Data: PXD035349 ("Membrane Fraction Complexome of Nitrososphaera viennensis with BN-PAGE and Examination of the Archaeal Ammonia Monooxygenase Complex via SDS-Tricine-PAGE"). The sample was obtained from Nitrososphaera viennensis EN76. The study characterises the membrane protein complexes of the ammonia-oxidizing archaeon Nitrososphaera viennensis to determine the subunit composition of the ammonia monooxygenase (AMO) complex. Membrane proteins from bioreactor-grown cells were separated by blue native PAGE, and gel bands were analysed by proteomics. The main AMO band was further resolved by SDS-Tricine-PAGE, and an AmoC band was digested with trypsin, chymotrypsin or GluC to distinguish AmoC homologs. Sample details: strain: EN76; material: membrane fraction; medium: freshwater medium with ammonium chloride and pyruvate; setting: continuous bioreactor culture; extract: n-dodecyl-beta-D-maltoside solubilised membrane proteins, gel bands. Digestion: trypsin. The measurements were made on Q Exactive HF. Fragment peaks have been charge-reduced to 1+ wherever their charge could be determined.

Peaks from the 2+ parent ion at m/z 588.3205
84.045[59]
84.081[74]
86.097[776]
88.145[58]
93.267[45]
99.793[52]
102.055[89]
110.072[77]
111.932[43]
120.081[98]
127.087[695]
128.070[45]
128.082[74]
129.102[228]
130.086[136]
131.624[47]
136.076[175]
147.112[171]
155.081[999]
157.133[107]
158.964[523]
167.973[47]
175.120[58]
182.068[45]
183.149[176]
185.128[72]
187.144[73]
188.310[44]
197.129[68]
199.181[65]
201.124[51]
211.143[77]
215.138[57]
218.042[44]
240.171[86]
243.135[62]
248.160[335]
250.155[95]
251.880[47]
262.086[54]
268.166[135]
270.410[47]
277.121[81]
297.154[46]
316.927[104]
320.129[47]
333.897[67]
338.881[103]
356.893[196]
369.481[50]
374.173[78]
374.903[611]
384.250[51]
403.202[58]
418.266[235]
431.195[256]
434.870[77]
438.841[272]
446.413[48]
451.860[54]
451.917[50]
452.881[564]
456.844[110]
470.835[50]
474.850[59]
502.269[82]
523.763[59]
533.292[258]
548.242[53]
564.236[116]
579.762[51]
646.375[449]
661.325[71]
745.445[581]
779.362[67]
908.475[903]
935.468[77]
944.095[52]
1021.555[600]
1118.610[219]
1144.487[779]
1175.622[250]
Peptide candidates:
- GPLM[Dioxidation]VIDGITK [90%]
Formula: C51H90N12O17S | Calculated mass: 1174.6268 Da | Error: -0.3 ppm | Source protein: A-type ATP synthase subunit B (atpB, A0A060HSU8) | Position in protein: 18-28 | Residues whose order the peaks leave open: G8-I9
Interpreted peaks: y1+ (147.112); y2+ (248.160); y4+ (418.266); y5+ (533.292); y6+ (646.375); y7+ (745.445); y8+ (908.475); y9+ (1021.555); y10+ (1118.610); b2+ (155.081); b3+ (268.166); b4+ (431.195); y1-H2O+ (129.102); y1-NH3+ (130.086); b3-H2O+ (250.155); a2+ (127.087); a3+ (240.171); a4+ (403.202); int(PL-CO) (183.149); int(IT-CO) (187.144); int(IT-H2O) (197.129); int(PL) (211.143); int(IT) (215.138); int(LM[Dioxidation]) (277.121); int(PLM[Dioxidation]) (374.173); immonium K-NH3 (84.081); immonium L/I (86.097)